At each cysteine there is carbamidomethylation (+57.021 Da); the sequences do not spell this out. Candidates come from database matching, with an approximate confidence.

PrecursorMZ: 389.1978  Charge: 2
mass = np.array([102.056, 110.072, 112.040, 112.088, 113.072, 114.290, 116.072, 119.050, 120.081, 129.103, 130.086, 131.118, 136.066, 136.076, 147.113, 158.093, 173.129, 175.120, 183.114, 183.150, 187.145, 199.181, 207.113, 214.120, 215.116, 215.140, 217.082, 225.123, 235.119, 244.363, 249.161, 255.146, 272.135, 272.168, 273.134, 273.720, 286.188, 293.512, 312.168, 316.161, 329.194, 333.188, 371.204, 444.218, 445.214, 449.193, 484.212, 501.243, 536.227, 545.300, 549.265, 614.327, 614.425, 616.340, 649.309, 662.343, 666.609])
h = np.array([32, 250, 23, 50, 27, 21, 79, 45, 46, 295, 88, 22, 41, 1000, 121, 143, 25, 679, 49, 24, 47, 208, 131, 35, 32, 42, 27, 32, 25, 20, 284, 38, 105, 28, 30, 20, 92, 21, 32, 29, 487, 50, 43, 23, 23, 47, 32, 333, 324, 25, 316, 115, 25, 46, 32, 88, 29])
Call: YLGDGPR (firm, 99%)
Mods: none; Monoisotopic mass: 776.3817 Da; Error: -0.8 ppm; Matched intensity: 51%; Bond coverage: 6 of 6; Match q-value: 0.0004; Observed mass: 776.381 Da
Ion assignments: y1 +R 175.120, y2 +P 272.168, y3 +G 329.194, y4 +D 444.218, y5 +G 501.243, y6 +L 614.327, y1-NH3 158.093, y2-NH3 255.146, y3-NH3 312.168, y5-NH3 484.212, b3-H2O 316.161, a2 249.161, Imm-R-NH3 112.088, Imm-Y 136.076

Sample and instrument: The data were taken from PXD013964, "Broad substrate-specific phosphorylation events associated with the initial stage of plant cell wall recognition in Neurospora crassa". This sample is of Neurospora crassa origin. Proteins were proteolysed with trypsin. Instrument: Q Exactive.